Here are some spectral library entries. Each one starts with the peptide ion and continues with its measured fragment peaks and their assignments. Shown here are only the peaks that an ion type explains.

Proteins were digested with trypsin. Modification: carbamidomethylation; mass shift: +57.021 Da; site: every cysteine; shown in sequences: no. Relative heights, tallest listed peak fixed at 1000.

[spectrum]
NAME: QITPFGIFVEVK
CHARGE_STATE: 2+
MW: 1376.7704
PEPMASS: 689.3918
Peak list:
120.081 <54> "imm(F)"
129.102 <61> "y1-H2O+"
130.086 <95> "y1-NH3+"
147.113 <154> "y1+"
246.181 <211> "y2+"
302.149 <248> "internal-PFG"
318.180 <147> "internal-FGI"
326.171 <179> "b3-NH3+"
357.213 <102> "y3-H2O+"
375.223 <113> "y3+"
376.186 <107> "internal-FVE"
415.236 <96> "internal-PFGI"
423.222 <48> "b4-NH3+"
474.293 <78> "y4+"
475.249 <42> "internal-FVEV"
562.303 <46> "internal-PFGIF"
570.294 <109> "b5-NH3+"
621.361 <829> "y5+"
627.312 <225> "b6-NH3+"
734.446 <76> "y6+"
791.465 <612> "y7+"
938.533 <286> "y8+"
1035.587 <1000> "y9+"
1136.635 <65> "y10+"
Match probability: 0.99

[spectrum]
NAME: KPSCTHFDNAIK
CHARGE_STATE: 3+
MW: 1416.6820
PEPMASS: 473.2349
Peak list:
84.079 <82> "imm(K-NH3)"
129.100 <254> "y1-H2O+"
130.091 <82> "y1-NH3+"
331.223 <82> "y3+"
428.257 <82> "y4-NH3+"
467.546 <82> "precursor-NH3+++"
478.697 <82> "b8-NH3++"
535.735 <82> "b9-NH3++"
544.231 <82> "b9++"
553.251 <82> "y9++"
570.742 <82> "b10-H2O++"
596.759 <82> "y10++"
627.785 <82> "b11-NH3++"
707.391 <82> "y6+"
840.414 <246> "b7-H2O+"
945.456 <82> "y8+"
1158.488 <164> "b10+"
1289.614 <164> "y11+"
1417.682 <1000> "precursor+"
Match probability: 0.99

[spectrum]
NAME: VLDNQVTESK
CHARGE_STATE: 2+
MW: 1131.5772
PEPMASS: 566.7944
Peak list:
130.085 <76> "y1-NH3+"
185.163 <545> "a2+"
213.162 <151> "b2+"
234.140 <76> "y2+"
345.190 <76> "y3-H2O+"
358.140 <76> "internal-DNQ"
363.202 <76> "y3+"
464.228 <303> "y4+"
563.299 <151> "y5+"
805.398 <151> "y7+"
903.408 <151> "y8-NH3+"
920.433 <1000> "y8+"
1033.528 <151> "y9+"
Match probability: 0.99

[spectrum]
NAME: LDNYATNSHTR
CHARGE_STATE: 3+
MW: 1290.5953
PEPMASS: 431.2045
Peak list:
110.072 <140> "imm(H)"
201.123 <116> "a2+"
229.117 <256> "b2+"
325.158 <70> "b3-H2O+"
343.162 <209> "b3+"
500.255 <140> "y4+"
614.290 <326> "y5+"
697.336 <93> "y6-H2O+"
698.315 <93> "y6-NH3+"
715.354 <291> "y6+"
786.381 <616> "y7+"
787.398 <116> "y7+ M+1"
932.429 <116> "y8-NH3+"
949.453 <279> "y8+"
1045.461 <186> "y9-H2O+"
1063.499 <442> "y9+"
1160.537 <116> "y10-H2O+"
1178.522 <395> "y10+"
1291.604 <1000> "precursor+"
Match probability: 0.99

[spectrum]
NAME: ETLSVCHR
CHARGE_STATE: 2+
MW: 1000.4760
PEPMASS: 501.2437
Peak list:
110.069 <64> "imm(H)"
173.124 <64> "internal-LS-CO"
175.112 <213> "y1+"
183.111 <149> "internal-LS-H2O"
201.123 <149> "internal-LS"
203.099 <149> "a2+"
213.082 <149> "b2-H2O+"
231.101 <213> "b2+"
295.143 <128> "y2-NH3+"
312.171 <149> "y2+"
326.168 <213> "b3-H2O+"
413.204 <213> "b4-H2O+"
472.199 <724> "y3+"
492.238 <553> "precursor-H2O++"
571.281 <596> "y4+"
641.291 <149> "y5-NH3+"
658.300 <1000> "y5+"
771.390 <809> "y6+"
1001.478 <873> "precursor+"
Match probability: 0.99